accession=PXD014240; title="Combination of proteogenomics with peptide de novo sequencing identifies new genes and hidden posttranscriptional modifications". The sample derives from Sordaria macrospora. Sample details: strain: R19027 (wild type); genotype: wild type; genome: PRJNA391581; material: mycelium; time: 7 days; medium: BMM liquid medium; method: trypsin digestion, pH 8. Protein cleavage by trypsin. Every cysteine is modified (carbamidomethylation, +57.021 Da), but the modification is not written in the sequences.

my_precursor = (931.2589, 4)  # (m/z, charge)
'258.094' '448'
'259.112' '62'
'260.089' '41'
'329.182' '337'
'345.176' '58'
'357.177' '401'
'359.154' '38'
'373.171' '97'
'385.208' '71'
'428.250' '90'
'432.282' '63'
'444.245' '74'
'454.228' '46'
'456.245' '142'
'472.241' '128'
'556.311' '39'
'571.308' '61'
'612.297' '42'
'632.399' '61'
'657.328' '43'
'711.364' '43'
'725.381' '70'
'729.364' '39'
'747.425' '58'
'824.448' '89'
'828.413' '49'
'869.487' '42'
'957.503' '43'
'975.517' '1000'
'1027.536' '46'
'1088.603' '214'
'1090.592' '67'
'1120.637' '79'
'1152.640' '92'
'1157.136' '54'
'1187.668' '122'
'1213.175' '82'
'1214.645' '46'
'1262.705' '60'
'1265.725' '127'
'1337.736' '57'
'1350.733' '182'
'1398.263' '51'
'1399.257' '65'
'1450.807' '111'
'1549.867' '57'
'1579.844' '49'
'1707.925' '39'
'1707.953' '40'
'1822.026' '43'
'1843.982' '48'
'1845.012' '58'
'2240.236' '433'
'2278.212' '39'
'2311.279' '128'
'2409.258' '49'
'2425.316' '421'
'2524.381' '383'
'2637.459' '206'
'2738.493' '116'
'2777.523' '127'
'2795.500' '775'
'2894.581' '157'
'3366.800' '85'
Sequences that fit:
  AADVVGSDLVGTLVNAPLSVHKEVYVLPMDTVLATK: 99%
Modifications: none
Theoretical neutral mass: 3721.0012 Da
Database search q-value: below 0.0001
Taxon: Sordaria macrospora
Measured neutral mass: 3721.006 Da
Order not shown by the fragments: A1-V4, G6-L9, L18-V20, H21-V24, P28-M29, T31-V32, L33-K36
Interpreted peaks: y4 at 432.282; y6 at 632.399; y7 at 747.425; y9 at 975.517; y10 at 1088.603; y11 at 1187.668; y12 at 1350.733; y16 at 1843.982; y20 at 2240.236; y20^2 at 1120.637; y21 at 2311.279; y22 at 2425.316; y22^2 at 1213.175; y23 at 2524.381; y23^2 at 1262.705; y24 at 2637.459; y25 at 2738.493; y26 at 2795.500; y26^2 at 1398.263; y27 at 2894.581; b4 at 357.177; b5 at 456.245; b9 at 828.413; b17 at 1579.844; y9-H2O at 957.503; y26-H2O at 2777.523; a4 at 329.182; a5 at 428.250; int GSD at 260.089; int VGSD at 359.154; int GSDL at 373.171; int ADVV at 385.208; int PMDTVL at 657.328